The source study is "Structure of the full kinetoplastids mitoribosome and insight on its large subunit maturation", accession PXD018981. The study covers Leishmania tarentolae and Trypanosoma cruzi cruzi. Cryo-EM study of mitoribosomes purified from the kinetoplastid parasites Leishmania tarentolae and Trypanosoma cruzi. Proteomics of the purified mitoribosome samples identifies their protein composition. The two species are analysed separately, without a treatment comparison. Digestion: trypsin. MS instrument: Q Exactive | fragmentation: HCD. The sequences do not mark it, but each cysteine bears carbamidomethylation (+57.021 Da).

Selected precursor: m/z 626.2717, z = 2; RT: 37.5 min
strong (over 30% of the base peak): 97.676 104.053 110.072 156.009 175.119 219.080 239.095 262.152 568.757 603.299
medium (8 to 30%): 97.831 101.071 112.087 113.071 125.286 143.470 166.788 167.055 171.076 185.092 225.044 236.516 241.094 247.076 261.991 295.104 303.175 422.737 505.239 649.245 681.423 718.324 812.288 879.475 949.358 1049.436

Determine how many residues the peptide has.
Number of residues: 9.

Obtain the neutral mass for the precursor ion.
Result 1250.529 Da; calc: (m/z − 1.00728) × 2.

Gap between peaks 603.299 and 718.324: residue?
The gap comes to 115.025. The residue that fits is aspartate (D), residue mass 115.027.

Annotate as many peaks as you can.
175.12 [y(1)], 303.18 [y(2)], 603.30 [y(4)], 718.32 [y(5)], 568.76 [y(8)²⁺], 247.08 [b(2)], 649.25 [b(5)], 949.36 [b(7)], 219.08 [a(2)], 101.07 [imm Q], 104.05 [imm M], 110.07 [imm H], 112.09 [imm R-NH3]

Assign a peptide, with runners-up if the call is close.
1. DMMRDYHQR, confident, 99%

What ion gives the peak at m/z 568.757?
m/z 568.757 is labelled y(8)²⁺, which refers to the last 8 residues (MMRDYHQR), charge 2+.